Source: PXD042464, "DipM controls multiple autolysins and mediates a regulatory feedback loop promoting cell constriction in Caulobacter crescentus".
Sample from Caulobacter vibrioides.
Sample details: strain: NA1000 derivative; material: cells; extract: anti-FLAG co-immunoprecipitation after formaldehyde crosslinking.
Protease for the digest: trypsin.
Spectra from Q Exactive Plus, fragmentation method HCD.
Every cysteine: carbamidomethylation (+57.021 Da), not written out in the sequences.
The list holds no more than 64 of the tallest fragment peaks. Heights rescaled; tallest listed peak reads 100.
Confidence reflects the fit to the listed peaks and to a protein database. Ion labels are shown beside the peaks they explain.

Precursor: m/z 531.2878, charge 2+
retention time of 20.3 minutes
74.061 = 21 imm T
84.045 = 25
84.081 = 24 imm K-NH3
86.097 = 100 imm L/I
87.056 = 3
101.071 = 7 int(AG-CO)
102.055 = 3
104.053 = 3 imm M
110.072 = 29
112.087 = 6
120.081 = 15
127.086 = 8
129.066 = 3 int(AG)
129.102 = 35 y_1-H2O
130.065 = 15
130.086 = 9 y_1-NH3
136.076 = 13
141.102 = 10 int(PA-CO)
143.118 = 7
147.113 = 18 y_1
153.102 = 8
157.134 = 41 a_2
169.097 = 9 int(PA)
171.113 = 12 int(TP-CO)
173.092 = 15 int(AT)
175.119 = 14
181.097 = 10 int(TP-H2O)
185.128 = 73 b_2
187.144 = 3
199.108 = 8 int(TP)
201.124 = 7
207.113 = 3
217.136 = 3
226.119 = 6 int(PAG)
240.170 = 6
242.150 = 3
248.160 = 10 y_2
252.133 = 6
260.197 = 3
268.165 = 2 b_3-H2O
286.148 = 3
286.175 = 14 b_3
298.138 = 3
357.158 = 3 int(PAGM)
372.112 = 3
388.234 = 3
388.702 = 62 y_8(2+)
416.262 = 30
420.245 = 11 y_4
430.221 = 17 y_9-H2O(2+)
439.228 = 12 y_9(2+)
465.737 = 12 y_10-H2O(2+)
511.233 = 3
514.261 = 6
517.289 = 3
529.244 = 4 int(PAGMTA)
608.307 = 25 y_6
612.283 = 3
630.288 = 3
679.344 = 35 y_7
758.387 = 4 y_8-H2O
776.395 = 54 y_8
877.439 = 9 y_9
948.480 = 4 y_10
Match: LATPAGMTATK
Estimated probability: 99%
Theoretical neutral mass: 1060.5587 Da
Mass error: +2.2 ppm
Matched intensity: 74%
Cleavages seen: 8 of 10
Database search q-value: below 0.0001
Source protein: Sialic acid-specific 9-O-acetylesterase (CCNA_00840, A0A0H3C4Q6)
Location: 602-612
Organism: Caulobacter vibrioides
Measured neutral mass: 1060.561 Da